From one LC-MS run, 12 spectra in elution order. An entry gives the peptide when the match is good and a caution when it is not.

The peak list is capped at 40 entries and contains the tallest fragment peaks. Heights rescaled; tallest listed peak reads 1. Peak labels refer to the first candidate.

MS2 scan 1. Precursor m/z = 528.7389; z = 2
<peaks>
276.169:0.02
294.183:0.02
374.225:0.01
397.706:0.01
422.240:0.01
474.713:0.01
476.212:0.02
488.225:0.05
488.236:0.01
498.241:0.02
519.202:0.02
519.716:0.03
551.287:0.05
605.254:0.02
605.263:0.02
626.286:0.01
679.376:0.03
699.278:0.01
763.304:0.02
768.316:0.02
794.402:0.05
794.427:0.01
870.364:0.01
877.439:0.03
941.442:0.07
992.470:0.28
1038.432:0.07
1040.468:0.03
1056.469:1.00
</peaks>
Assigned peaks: y2 +FK at 294.183; y3 +Q at 422.240; y4 +E at 551.287; y5 +K at 679.376; y6 +D at 794.402; y6++ at 397.706; y7 +M[Oxidation] at 941.442; b6 at 763.304; y2-H2O at 276.169; y7-CH4SO at 877.439; prec at 1056.469
Peptide call: DM[Oxidation]DKEQFK
Confidence in the match: strong, 90%
Mods: oxidation on M2 | Calculated monoisotopic mass: 1055.4594 Da | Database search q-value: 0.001 | Neutral mass: 1055.463 Da

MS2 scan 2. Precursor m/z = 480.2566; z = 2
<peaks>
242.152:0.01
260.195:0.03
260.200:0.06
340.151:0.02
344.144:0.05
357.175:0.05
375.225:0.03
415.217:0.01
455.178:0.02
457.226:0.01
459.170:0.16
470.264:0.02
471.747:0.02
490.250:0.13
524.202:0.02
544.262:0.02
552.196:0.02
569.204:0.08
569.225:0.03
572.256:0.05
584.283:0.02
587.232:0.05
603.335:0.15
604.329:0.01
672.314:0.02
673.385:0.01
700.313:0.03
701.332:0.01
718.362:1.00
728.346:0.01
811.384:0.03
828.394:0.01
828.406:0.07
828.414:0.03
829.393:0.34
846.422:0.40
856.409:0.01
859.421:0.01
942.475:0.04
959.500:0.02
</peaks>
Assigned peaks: y2 +IK at 260.195; y3 +D at 375.225; y4 +D at 490.250; y5 +L at 603.335; y6 +D at 718.362; y7 +Q at 846.422; b2 +LQ at 242.152; b3 +D at 357.175; b4 +L at 470.264; b6 +DD at 700.313; y6-NH3 at 701.332; y7-H2O at 828.406; y7-NH3 at 829.393; b3-NH3 at 340.151; prec-NH3++ at 471.747; prec at 959.500; internal DLD at 344.144; internal DLDD at 459.170
Peptide call: LQDLDDIK
Confidence in the match: very strong, 99%
Mods: none | Calculated monoisotopic mass: 958.4971 Da | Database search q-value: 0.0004 | Neutral mass: 958.499 Da

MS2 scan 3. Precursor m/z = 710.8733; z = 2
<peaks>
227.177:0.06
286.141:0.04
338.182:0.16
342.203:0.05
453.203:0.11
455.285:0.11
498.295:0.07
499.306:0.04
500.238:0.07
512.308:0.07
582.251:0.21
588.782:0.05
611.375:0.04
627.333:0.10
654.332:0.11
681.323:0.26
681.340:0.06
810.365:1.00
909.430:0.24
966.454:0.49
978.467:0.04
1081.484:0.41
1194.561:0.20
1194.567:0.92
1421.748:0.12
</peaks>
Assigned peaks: y2 +YR at 338.182; y3 +D at 453.203; y4 +E at 582.251; y5 +V at 681.323; y6 +E at 810.365; y7 +V at 909.430; y8 +G at 966.454; y9 +D at 1081.484; y10 +L at 1194.561; y11++ +L at 654.332; b2 +IL at 227.177; b4 +LD at 455.285; b5 +G at 512.308; b6 +V at 611.375; y10-H2O++ at 588.782; internal LDG at 286.141; internal LLD at 342.203
Peptide call: ILLDGVEVEDYR
Confidence in the match: very strong, 99%
Mods: none | Calculated monoisotopic mass: 1419.7246 Da | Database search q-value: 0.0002 | Neutral mass: 1419.732 Da

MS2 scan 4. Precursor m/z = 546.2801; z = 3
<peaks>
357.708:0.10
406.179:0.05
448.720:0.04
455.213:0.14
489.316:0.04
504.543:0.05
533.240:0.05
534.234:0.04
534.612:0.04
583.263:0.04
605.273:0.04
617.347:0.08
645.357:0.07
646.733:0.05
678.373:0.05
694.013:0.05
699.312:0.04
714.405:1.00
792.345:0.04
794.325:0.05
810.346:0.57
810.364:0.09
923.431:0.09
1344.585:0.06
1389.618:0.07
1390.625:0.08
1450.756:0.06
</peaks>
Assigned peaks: y5 at 617.347; y6 +P at 714.405; y6++ at 357.708; y12 at 1450.756; b5 at 533.240; b7 +YN at 810.346; b8 +I at 923.431; internal PELD at 455.213
Peptide call: DASKMYNIPELDIK
Confidence in the match: strong, 90%
Mods: none | Calculated monoisotopic mass: 1635.8178 Da | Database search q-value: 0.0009 | Neutral mass: 1635.818 Da

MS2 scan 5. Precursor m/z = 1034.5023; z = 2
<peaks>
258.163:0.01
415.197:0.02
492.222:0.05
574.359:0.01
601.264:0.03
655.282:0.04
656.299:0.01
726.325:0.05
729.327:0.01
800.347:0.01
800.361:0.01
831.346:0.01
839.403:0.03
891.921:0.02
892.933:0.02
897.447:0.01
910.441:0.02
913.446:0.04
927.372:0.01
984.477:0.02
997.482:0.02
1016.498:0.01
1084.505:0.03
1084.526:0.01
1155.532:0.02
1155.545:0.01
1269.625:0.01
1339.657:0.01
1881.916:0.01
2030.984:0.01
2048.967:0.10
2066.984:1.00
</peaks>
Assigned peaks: y4 at 492.222; y5 +Y at 655.282; y6 +A at 726.325; y7 +L at 839.403; y8 +A at 910.441; y9 +S at 997.482; y10 +S at 1084.505; y11 +A at 1155.545; y13 +AL at 1339.657; y17++ at 891.921; y18 +V at 1881.916; b3 +WVE at 415.197; b5 +AD at 601.264; b6 +Q at 729.327; b7 +A at 800.361; b8 +L at 913.446; b9 +A at 984.477; a2 at 258.163
Peptide call: WVEADQALASSALAYC[Carbamidomethyl]QGK
Confidence in the match: very strong, 99%
Mods: carbamidomethylation on C16 | Calculated monoisotopic mass: 2066.9731 Da | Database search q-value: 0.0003 | Neutral mass: 2066.990 Da

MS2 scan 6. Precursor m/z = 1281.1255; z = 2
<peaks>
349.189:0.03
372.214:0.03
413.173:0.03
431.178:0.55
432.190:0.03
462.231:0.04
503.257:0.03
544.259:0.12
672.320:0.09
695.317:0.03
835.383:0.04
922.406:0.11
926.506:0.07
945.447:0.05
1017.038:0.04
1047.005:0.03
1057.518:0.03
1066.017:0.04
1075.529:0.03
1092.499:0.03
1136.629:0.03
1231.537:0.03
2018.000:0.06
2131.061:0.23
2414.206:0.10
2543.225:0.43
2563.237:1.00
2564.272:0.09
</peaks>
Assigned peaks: y4 at 431.178; y5 +L at 544.259; y6 +Q at 672.320; y7 +Y at 835.383; y8 +S at 922.406; b9 at 926.506; b11 +PL at 1136.629; b18 at 2018.000; b19 +L at 2131.061; b22 +PAD at 2414.206; y4-H2O at 413.173; b19-NH3++ at 1057.518
Peptide call: AALVDEAQKPLSETWSYQLPADE
Confidence in the match: strong, 90%
Mods: none | Calculated monoisotopic mass: 2560.2333 Da | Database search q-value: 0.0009 | Neutral mass: 2560.236 Da

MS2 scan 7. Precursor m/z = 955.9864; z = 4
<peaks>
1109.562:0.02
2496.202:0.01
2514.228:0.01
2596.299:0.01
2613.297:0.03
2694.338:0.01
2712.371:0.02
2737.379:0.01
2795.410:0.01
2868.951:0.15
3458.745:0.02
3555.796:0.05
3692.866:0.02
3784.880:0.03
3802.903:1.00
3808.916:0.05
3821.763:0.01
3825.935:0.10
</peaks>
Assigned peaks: y10 at 1109.562; y24 at 2737.379; y31 at 3555.796; y32 +H at 3692.866; b21 at 2514.228; b22 +V at 2613.297; b23 +V at 2712.371; b21-H2O at 2496.202; b23-H2O at 2694.338; b24-H2O at 2795.410
Peptide call: QHVETTFQISSLHWQNPEITHVVTASDIANYVR
Confidence in the match: weak, 60%
Neutral mass: 3819.916 Da

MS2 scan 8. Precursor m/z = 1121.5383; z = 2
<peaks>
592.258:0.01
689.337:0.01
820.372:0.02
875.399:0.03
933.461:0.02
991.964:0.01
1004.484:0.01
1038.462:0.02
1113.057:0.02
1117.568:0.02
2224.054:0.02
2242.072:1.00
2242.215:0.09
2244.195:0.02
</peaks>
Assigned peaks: y5 at 689.337; y7 +GE at 875.399; y8 +Y at 1038.462; b5 at 592.258; b7 +VE at 820.372; b8 +L at 933.461; b9 +A at 1004.484; b10 +L at 1117.568; prec at 2242.072
Peptide call: FLTDDVELALSYGEYHDVR
Confidence in the match: strong, 90%
Mods: none | Calculated monoisotopic mass: 2241.0590 Da | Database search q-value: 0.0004 | Neutral mass: 2241.062 Da

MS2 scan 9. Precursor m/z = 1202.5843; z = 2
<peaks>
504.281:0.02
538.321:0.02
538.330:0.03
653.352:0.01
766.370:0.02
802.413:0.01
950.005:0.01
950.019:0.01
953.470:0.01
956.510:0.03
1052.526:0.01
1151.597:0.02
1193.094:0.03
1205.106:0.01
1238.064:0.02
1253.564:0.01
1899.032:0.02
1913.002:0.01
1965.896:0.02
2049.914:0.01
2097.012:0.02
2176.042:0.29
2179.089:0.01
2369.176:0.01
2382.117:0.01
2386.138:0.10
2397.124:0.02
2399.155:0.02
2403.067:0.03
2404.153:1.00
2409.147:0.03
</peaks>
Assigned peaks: y4 at 504.281; y6 +DF at 766.370; y10 at 1253.564; y17 at 1965.896; y19 +PL at 2176.042; b5 at 538.321; b6 +D at 653.352; b9 +DGQ at 953.470; b10 +V at 1052.526; b11 +V at 1151.597; prec at 2404.153
Peptide call: DIPLVDDGQVVQTEEDFSELR
Confidence in the match: strong, 90%
Mods: none | Calculated monoisotopic mass: 2403.1442 Da | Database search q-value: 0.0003 | Neutral mass: 2403.154 Da

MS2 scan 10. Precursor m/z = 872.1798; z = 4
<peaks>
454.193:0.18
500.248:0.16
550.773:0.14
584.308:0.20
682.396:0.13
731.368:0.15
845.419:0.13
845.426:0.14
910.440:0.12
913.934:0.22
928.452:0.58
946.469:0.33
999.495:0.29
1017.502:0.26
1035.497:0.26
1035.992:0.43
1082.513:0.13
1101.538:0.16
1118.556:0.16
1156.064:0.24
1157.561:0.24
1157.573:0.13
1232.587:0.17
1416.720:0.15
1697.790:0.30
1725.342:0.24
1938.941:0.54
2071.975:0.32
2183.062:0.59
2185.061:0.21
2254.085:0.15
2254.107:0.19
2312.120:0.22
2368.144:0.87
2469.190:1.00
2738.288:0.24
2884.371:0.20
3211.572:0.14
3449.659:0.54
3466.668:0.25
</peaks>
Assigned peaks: y6 at 682.396; y16 at 1697.790; y18 +LQ at 1938.941; y19++ +M at 1035.497; y20 +I at 2183.062; y21 +A at 2254.085; y22++ +G at 1156.064; y23 +G at 2368.144; y24 +T at 2469.190; b5 at 584.308; b6 +F at 731.368; b7 +N at 845.419; b8 +T at 946.469; b9 +A at 1017.502; b10 +T at 1118.556; b12 +GG at 1232.587; b14 +AI at 1416.720; y27-NH3 at 2738.288; y28-H2O at 2884.371; y31-H2O at 3211.572; b4-NH3 at 454.193; b8-H2O at 928.452; b9-H2O at 999.495; b10-NH3 at 1101.538; b11-H2O at 1157.561; y19++ M+1 at 1035.992
Peptide call: QQVDLFNTATGGAIMLQSAAHQGDFSDVAFFAK
Confidence in the match: strong, 90%
Mods: none | Calculated monoisotopic mass: 3484.6722 Da | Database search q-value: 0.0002 | Neutral mass: 3484.690 Da

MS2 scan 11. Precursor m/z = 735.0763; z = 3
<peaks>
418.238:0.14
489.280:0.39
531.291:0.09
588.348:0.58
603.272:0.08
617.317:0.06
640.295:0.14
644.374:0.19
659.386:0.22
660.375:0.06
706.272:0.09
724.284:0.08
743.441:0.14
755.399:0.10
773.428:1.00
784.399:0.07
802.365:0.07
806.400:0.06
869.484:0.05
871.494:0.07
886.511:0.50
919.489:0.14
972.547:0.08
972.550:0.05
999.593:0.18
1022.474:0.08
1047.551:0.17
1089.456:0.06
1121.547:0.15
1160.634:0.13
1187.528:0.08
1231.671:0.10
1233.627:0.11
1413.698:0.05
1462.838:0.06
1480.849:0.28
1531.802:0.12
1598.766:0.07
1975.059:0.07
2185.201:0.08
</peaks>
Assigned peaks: y4 at 531.291; y5 +L at 644.374; y6 +V at 743.441; y7 +Q at 871.494; y8 +T at 972.547; b8 at 806.400; b9 +L at 919.489; b10 +Q at 1047.551; b11 +L at 1160.634; b12 +A at 1231.671; y18-H2O at 1975.059
Peptide call: LPPGSPQELQLATQVLDQLR
Confidence in the match: strong, 90%
Mods: none | Calculated monoisotopic mass: 2202.2008 Da | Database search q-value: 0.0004 | Neutral mass: 2202.207 Da

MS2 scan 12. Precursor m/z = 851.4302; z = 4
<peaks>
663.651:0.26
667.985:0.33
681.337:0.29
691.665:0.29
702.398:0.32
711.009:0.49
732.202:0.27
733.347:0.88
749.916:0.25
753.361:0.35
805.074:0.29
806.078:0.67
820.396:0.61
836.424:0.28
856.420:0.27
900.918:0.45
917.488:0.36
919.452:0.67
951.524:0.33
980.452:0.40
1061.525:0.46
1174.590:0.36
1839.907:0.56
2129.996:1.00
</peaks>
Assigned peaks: y6 at 733.347; y8 +VS at 919.452; y10 +AA at 1061.525; y11 +L at 1174.590; b18++ at 980.452; b20 +LG at 2129.996; b16-NH3++ at 900.918
Peptide call: AAFEYAQAHQQLADWSAALGVLAAVSQDDTVR
Confidence in the match: weak, 60%
Neutral mass: 3401.692 Da

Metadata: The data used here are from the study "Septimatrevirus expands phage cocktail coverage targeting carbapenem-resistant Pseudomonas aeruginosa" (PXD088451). Septimatrevirus and Pbunavirus phages were isolated and characterized for host range against carbapenem-resistant Pseudomonas aeruginosa, cytotoxicity and cocktail stability. Proteomics was used to characterize a purified phage preparation (virion proteins); a single run is deposited. Proteins extracted in SDT buffer at 95°C, FASP digestion with trypsin, peptides extracted with formic acid/acetonitrile into PEG-preloaded vials; nanoLC (RSLC, 2-column, 108 min) DDA on timsTOF HT. The protein sample was treated with trypsin for digestion. Source instrument: timsTOF HT.